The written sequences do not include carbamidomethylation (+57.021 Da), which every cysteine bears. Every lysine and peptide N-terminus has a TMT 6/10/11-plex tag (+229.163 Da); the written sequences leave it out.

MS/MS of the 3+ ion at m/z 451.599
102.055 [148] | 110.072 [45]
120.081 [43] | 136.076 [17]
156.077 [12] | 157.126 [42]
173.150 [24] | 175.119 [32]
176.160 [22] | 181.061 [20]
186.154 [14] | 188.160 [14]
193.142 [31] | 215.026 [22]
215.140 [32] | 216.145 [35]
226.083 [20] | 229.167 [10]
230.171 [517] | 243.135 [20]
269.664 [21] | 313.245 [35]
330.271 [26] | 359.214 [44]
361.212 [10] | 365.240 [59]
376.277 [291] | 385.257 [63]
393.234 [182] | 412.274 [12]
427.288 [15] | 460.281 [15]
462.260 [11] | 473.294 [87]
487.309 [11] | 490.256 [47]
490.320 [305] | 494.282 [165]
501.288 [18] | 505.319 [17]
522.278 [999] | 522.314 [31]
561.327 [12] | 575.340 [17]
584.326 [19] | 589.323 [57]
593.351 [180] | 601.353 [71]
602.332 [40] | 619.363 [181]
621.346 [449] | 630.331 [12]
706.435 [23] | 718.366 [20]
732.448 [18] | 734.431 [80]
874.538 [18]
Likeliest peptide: YEVLENK (firm, 99%)
Intensity explained: 81% | From protein: Structural maintenance of chromosomes protein 2 (SMC2, O95347) | Position in protein: 773-779 | Neutral mass: 1351.775 Da
Fragment annotation:
102.055 [148] "imm(E)" | 110.072 [45] "unknown"
120.081 [43] "unknown" | 136.076 [17] "imm(Y)"
156.077 [12] "unknown" | 157.126 [42] "unknown"
173.150 [24] "unknown" | 175.119 [32] "unknown"
176.160 [22] "unknown" | 181.061 [20] "unknown"
186.154 [14] "unknown" | 188.160 [14] "unknown"
193.142 [31] "unknown" | 215.026 [22] "unknown"
215.140 [32] "internal-LE-CO" | 216.145 [35] "unknown"
226.083 [20] "unknown" | 229.167 [10] "unknown"
230.171 [517] "whole tag" | 243.135 [20] "internal-LE"
269.664 [21] "unknown" | 313.245 [35] "unknown"
330.271 [26] "unknown" | 359.214 [44] "unknown"
361.212 [10] "unknown" | 365.240 [59] "a1"
376.277 [291] "y1" | 385.257 [63] "unknown"
393.234 [182] "b1" | 412.274 [12] "unknown"
427.288 [15] "unknown" | 460.281 [15] "unknown"
462.260 [11] "unknown" | 473.294 [87] "y2-NH3"
487.309 [11] "unknown" | 490.256 [47] "unknown"
490.320 [305] "y2" | 494.282 [165] "a2"
501.288 [18] "unknown" | 505.319 [17] "unknown"
522.278 [999] "b2" | 522.314 [31] "unknown"
561.327 [12] "unknown" | 575.340 [17] "unknown"
584.326 [19] "unknown" | 589.323 [57] "unknown"
593.351 [180] "a3" | 601.353 [71] "y3-H2O"
602.332 [40] "y3-NH3" | 619.363 [181] "y3"
621.346 [449] "b3" | 630.331 [12] "unknown"
706.435 [23] "a4" | 718.366 [20] "unknown"
732.448 [18] "y4" | 734.431 [80] "b4"
874.538 [18] "unknown"

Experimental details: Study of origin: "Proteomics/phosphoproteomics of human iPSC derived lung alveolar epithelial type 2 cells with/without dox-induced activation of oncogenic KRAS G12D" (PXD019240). The sample analysed here came from Homo sapiens. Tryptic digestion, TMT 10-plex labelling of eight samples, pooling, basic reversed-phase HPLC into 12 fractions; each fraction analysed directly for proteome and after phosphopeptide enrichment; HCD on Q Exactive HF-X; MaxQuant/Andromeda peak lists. Sample conditions: strain: iPSC line with NKX2-1 GFP and SFTPC tdTomato reporters; material: iPSC-derived alveolar epithelial type 2 cells; genotype: doxycycline-inducible KRAS G12D in AAVS1; extract: whole proteome; tmt mix: doxycycline vs vehicle. Proteolytic enzyme: trypsin. Acquisition instrument: Q Exactive HF-X. Fragments with a clear isotope pattern were recalculated as singly charged ions.